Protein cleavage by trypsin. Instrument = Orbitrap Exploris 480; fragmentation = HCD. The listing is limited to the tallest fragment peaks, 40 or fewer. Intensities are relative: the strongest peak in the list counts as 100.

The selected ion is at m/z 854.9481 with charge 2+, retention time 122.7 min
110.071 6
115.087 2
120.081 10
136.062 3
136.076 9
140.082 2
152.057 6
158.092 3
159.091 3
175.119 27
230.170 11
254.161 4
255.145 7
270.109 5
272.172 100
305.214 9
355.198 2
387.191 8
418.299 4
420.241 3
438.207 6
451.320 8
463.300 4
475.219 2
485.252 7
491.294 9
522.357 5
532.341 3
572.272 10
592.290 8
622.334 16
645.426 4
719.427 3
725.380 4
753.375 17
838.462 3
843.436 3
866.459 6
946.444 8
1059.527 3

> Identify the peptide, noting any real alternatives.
{"(tmtpro)-WMMIPPYVDPR": "confident"}

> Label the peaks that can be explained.
136.076 (imm. Y) | 158.092 (y(1)-NH3) | 159.091 (imm. W) | 175.119 (y(1)) | 254.161 (y(2)-H2O) | 255.145 (y(2)-NH3) | 272.172 (y(2)) | 305.214 (tag ion) | 463.300 (a(1)) | 475.219 (internal-PYVD) | 491.294 (b(1)) | 572.272 (internal-PPYVD) | 622.334 (b(2)) | 725.380 (a(3)) | 753.375 (b(3)) | 838.462 (a(4)) | 843.436 (y(7)) | 866.459 (b(4))

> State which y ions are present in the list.
y1, y2 and y7.

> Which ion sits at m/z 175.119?
That peak, m/z 175.119, is y(1): the last residue (R), charge 1+.